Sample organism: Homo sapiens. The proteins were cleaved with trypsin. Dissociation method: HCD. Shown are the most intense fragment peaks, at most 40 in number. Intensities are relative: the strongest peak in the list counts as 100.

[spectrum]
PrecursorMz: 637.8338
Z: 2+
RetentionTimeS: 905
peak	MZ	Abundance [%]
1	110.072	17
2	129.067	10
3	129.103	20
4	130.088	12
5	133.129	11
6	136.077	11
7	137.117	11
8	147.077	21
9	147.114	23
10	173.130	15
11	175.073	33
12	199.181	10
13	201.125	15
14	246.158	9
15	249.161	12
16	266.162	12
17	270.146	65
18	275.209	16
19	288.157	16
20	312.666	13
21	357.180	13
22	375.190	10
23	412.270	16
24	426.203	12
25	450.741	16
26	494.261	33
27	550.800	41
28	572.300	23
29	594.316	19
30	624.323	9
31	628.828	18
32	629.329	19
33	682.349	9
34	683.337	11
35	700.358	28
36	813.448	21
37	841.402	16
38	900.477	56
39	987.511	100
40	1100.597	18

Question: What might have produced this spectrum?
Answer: {"SSLSSLQC[Carbamidomethyl]HKK": "99%"}

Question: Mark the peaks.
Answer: 110.07 [imm H], 129.10 [y1-18], 130.09 [y1-17], 147.08 [a2], 147.11 [y1], 173.13 [int. SL-28], 175.07 [b2], 201.13 [int. SL], 266.16 [int. HK], 270.15 [b3-18], 275.21 [y2], 288.16 [b3], 357.18 [b4-18], 375.19 [b4], 412.27 [y3], 450.74 [y7^2], 494.26 [y8^2], 550.80 [y9^2], 572.30 [y4], 594.32 [y10^2], 628.83 [p-18^2], 629.33 [p-18^2 iso1], 683.34 [y5-17], 700.36 [y5], 813.45 [y6], 900.48 [y7], 987.51 [y8], 1100.60 [y9]